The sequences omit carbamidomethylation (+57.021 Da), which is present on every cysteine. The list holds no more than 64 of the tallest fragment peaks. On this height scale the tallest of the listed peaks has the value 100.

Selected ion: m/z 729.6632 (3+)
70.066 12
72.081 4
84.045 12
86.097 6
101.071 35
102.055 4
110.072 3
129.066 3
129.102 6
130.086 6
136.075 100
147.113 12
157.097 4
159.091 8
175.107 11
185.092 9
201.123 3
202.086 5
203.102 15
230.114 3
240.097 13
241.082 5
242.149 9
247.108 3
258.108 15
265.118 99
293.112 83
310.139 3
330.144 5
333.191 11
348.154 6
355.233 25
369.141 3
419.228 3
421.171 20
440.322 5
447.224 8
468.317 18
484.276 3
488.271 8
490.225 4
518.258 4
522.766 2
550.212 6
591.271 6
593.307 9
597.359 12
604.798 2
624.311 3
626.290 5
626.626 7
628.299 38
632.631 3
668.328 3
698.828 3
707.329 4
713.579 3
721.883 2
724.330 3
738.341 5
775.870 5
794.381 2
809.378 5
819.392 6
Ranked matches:
1. YEQESSQQYHLSNPYWK, very strong
Mods: none | Molecular formula: C99H135N25O32 | Precursor mass error: -1.2 ppm | Matched intensity: 65% | Cleavages seen: 10 of 16 | Observed mass: 2185.968 Da
Fragment matches: 147.11 [y1], 333.19 [y2], 593.31 [y4], 794.38 [y6], 522.77 [y8++], 668.33 [y10++], 775.87 [y12++], 819.39 [y13++], 293.11 [b2], 421.17 [b3], 550.21 [b4], 129.10 [y1-H2O], 130.09 [y1-NH3], 265.12 [a2], 201.12 [int LS], 230.11 [int EQ-CO], 240.10 [int EQ-H2O], 258.11 [int EQ], 70.07 [P immonium], 84.05 [E-H2O immonium], 86.10 [L/I immonium], 101.07 [Q immonium], 102.06 [E immonium], 110.07 [H immonium], 136.08 [Y immonium], 159.09 [W immonium]
Another precursor seems to contribute: TTPSYVAFTEGER (2+), giving 203.10 [b2], 490.23 [y4], 591.27 [y5], 738.34 [y6], 809.38 [y7]

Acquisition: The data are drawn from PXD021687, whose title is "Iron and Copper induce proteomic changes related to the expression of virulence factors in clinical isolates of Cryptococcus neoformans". In terms of species, the sample is from Cryptococcus neoformans VNI. Cells were broken by bead beating in lysis buffer and the cytoplasmic extract was cleaned on a concentrator gel. Proteins were reduced, alkylated and digested in-gel with trypsin. Label-free nanoLC-MS/MS was run on an EASY-nLC1000 with a Q Exactive HF. Experimental condition: strain: clinical isolate 2807 (VNI); material: cytoplasmic protein extract of yeast cells; medium: minimal medium. The enzyme used for digestion was trypsin. The instrument was Q Exactive HF.